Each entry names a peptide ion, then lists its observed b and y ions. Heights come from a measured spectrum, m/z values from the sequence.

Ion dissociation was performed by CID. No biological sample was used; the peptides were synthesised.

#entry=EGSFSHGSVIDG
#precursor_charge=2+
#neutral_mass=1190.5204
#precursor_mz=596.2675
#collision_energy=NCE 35
| m/z | intensité (%) | attribution |
| :-: | :-: | :-: |
| 191.066 | 20 | y2 |
| 274.103 | 2 | b3 |
| 304.150 | 14 | y3 |
| 351.646 | 2 | b7²⁺ |
| 386.185 | 2 | y8²⁺ |
| 403.219 | 7 | y4 |
| 444.696 | 12 | b9²⁺ |
| 459.719 | 2 | y9²⁺ |
| 490.251 | 4 | y5 |
| 501.238 | 28 | b10²⁺ |
| 503.235 | 5 | y10²⁺ |
| 508.204 | 3 | b5 |
| 531.746 | 5 | y11²⁺ |
| 547.272 | 5 | y6 |
| 558.751 | 100 | b11²⁺ |
| 645.263 | 5 | b6 |
| 684.331 | 4 | y7 |
| 702.284 | 3 | b7 |
| 771.363 | 18 | y8 |
| 789.316 | 9 | b8 |
| 888.385 | 53 | b9 |
| 918.432 | 3 | y9 |
| 1001.469 | 70 | b10 |
| 1005.464 | 1 | y10 |

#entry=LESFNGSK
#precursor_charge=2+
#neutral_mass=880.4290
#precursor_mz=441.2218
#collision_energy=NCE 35
| m/z | intensité (%) | attribution |
| :-: | :-: | :-: |
| 147.113 | 2 | y1 |
| 243.134 | 37 | b2 |
| 291.166 | 1 | y3 |
| 330.166 | 2 | b3 |
| 384.680 | 3 | y7²⁺ |
| 405.209 | 3 | y4 |
| 552.278 | 4 | y5 |
| 639.310 | 100 | y6 |
| 768.352 | 13 | y7 |

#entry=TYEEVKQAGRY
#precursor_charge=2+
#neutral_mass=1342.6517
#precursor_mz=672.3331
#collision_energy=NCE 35
| m/z | intensité (%) | attribution |
| :-: | :-: | :-: |
| 265.118 | 19 | b2 |
| 338.182 | 3 | y2 |
| 361.701 | 3 | y6²⁺ |
| 394.161 | 11 | b3 |
| 395.204 | 19 | y3 |
| 411.235 | 7 | y7²⁺ |
| 466.241 | 49 | y4 |
| 475.756 | 6 | y8²⁺ |
| 523.203 | 30 | b4 |
| 540.278 | 44 | y9²⁺ |
| 581.796 | 100 | b10²⁺ |
| 594.299 | 81 | y5 |
| 622.272 | 34 | b5 |
| 722.394 | 80 | y6 |
| 750.367 | 2 | b6 |
| 821.463 | 45 | y7 |
| 878.425 | 11 | b7 |
| 949.463 | 6 | b8 |
| 950.505 | 28 | y8 |
| 1006.484 | 1 | b9 |
| 1079.548 | 27 | y9 |